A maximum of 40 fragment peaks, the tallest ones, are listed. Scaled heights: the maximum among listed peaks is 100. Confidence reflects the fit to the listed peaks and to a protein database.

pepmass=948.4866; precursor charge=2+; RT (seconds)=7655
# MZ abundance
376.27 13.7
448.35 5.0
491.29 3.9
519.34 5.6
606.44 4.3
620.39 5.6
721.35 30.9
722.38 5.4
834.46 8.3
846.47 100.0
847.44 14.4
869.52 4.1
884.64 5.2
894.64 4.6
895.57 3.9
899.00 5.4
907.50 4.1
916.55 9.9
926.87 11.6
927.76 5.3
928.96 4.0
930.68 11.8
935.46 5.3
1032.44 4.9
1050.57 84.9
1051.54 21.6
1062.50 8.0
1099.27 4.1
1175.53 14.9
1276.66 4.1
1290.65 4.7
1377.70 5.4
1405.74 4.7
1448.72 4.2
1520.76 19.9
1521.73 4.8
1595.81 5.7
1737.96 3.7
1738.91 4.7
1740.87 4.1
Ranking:
- (+229.16)-AFASDITDPEEDK(+229.16) - 0.99
Mods: a TMT 6/10/11-plex tag on the N-terminus and a TMT 6/10/11-plex tag on K13 | Elemental formula: C77[13C]8H132N16[15N]2O30 | Monoisotopic mass: 1894.9566 Da | Mass error: +1.1 ppm | Share of listed intensity explained: 82% | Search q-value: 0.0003 | Source protein: S-arrestin (Sag, P20443) | Protein positions: 152-164 | Neutral mass: 1894.959 Da | Residues the ladder does not order: P9-E10
Fragment assignments:
- 846.47: y5
- 1050.57: b8
- 721.35: b5
- 1051.54: b8 M+1
- 1520.76: b12
- 1175.53: y8
- 847.44: y5 M+1
- 376.27: y1
- 834.46: b6
- 1062.50: y7
- 1595.81: y12
- 620.39: y3
- 519.34: b3
- 722.38: b5 M+1
- 935.46: b7
- 448.35: b2
- 1032.44: b8-H2O
- 1521.73: b12 M+1
- 1405.74: b11
- 1290.65: y9
- 606.44: b4
- 1448.72: y11
- 907.50: a7
- 1276.66: b10
- 491.29: y2

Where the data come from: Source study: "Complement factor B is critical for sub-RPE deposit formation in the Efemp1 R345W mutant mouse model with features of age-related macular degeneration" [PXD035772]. Taxonomy: Mus musculus. enzyme=trypsin. Instrument: Orbitrap Fusion Lumos (fragmentation by CID). Fragment m/z values are accurate only to about 0.5.